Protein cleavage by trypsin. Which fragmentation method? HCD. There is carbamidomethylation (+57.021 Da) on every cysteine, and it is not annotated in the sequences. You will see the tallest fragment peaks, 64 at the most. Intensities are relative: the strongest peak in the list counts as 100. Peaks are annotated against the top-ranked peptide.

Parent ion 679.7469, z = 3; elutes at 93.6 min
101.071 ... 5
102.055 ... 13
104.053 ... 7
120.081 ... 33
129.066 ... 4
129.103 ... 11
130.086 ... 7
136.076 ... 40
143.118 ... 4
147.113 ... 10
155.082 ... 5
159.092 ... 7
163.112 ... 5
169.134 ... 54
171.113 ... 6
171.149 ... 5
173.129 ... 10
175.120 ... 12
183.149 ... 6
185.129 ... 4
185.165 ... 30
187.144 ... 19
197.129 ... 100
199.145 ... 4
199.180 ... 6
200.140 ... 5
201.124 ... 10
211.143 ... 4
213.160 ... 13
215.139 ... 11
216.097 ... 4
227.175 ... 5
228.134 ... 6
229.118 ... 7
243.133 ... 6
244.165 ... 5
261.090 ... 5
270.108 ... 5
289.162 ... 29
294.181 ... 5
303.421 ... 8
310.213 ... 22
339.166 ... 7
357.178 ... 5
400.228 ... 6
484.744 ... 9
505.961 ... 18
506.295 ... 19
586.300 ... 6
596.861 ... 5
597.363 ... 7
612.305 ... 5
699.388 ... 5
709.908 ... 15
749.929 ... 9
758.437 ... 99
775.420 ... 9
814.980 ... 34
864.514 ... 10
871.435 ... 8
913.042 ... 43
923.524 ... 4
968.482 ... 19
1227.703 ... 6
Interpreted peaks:
- y1, 175.120
- y3, 289.162
- y9, 923.524
- y11^2+, 596.861
- y13^2+, 709.908
- y14^2+, 758.437
- y15^2+, 814.980
- y16^2+, 864.514
- y17^2+, 913.042
- b2, 213.160
- b3, 310.213
- y14-17^2+, 749.929
- a2, 185.165
- Imm-E, 102.055
- y11^2+ isotope, 597.363
Proposed peptide: IVPVIPPELRPLVPLDGGR [firm]
Monoisotopic mass: 2036.2146 Da
Error: +2.1 ppm
Cleavages seen: 9 of 18